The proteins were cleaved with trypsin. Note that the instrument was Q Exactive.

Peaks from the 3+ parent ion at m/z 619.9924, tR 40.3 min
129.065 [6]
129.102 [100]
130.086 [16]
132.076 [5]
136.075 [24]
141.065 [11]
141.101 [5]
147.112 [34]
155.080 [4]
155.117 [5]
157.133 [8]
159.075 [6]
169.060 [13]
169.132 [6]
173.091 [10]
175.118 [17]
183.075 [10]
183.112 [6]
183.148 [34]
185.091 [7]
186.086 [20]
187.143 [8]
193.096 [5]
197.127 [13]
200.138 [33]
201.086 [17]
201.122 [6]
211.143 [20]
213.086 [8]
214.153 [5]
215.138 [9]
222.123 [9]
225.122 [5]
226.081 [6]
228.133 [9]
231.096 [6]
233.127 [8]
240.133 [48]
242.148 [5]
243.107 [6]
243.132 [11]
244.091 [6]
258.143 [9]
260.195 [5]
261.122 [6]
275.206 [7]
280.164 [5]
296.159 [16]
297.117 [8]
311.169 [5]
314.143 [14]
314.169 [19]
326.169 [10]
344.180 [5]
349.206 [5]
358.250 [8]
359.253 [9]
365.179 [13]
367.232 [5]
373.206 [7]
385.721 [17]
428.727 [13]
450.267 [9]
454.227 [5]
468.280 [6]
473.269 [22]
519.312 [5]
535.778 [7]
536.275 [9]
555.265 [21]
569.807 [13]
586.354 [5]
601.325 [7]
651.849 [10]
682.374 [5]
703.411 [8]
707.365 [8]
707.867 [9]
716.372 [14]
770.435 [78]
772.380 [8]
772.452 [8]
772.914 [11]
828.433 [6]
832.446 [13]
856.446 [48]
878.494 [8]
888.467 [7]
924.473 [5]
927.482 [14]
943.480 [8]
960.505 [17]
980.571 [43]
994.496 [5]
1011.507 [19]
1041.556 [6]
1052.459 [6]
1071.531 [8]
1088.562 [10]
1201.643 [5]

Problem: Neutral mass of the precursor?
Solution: A neutral mass of 1856.955 Da follows from (m/z − 1.00728) × 3.

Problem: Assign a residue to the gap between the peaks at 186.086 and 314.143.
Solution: Subtraction gives 128.057, which matches the residue mass of glutamine (Q) (128.059).

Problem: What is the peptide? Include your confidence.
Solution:
* ANQIETLQQENNSLKK | almost certain

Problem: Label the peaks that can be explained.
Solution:
129.102,y_1-H2O
147.112,y_1
186.086,b_2
960.505,y_8
130.086,y_1-NH3
314.143,b_3
716.372,y_12(2+)
832.446,y_7
169.060,b_2-NH3
772.914,y_13(2+)
1088.562,y_9
326.169,IET-H2O internal
651.849,y_11(2+)
707.867,y_12-H2O(2+) iso1
536.275,y_9-NH3(2+)
297.117,b_3-NH3
707.365,y_12-H2O(2+)
943.480,y_8-NH3
703.411,y_6
1071.531,y_9-NH3
601.325,y_10(2+)
275.206,y_2
535.778,y_9-H2O(2+)
828.433,y_14-NH3(2+)
344.180,IET internal
1201.643,y_10

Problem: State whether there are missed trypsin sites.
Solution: 1 (after K15).